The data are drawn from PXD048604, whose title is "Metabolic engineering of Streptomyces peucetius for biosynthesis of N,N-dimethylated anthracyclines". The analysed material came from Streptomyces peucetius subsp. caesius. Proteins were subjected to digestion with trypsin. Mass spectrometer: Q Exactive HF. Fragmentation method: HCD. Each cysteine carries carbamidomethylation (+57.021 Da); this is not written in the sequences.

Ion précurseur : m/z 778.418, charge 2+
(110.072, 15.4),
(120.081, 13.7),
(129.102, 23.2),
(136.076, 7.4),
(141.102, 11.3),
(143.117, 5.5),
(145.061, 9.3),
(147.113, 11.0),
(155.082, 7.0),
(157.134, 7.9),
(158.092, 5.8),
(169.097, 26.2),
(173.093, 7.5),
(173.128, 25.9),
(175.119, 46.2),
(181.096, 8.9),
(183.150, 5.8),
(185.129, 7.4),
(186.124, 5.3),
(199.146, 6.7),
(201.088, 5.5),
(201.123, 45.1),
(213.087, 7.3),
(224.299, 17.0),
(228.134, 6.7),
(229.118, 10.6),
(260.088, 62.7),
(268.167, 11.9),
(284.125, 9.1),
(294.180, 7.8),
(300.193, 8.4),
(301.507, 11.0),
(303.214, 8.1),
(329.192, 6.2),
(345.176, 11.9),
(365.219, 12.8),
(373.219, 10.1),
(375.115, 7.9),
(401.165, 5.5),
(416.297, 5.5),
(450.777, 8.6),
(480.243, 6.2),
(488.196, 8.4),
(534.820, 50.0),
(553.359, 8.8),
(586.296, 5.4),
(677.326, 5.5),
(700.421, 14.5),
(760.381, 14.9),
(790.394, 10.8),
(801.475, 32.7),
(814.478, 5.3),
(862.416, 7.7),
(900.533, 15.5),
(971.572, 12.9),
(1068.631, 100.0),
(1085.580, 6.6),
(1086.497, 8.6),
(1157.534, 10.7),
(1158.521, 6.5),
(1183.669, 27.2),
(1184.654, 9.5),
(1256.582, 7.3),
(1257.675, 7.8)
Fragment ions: y1 (175.119) | y2 (303.214) | y3 (416.297) | y4 (553.359) | y5 (700.421) | y6 (801.475) | y7 (900.533) | y7^2 (450.777) | y8 (971.572) | y9 (1068.631) | y9^2 (534.820) | y10 (1183.669) | b2 (145.061) | b3 (260.088) | b5 (488.196) | y1-17 (158.092) | internal PA-28 (141.102) | internal PA (169.097) | internal VT-28 (173.128) | internal VT (201.123) | internal DP (213.087) | internal DI (229.118) | internal PAV (268.167) | internal DPA (284.125) | internal GDID (401.165) | imm. H (110.072) | imm. F (120.081)
Best candidate: SGDIDPAVTFHLKR
ID confidence: 0.99
Mods: none
Elemental formula: C69H110N20O21
Theoretical neutral mass: 1554.8154 Da
Intensity explained: 65%
Cleavages seen: 12 of 13
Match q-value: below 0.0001
Residues the ladder does not order: S1-G2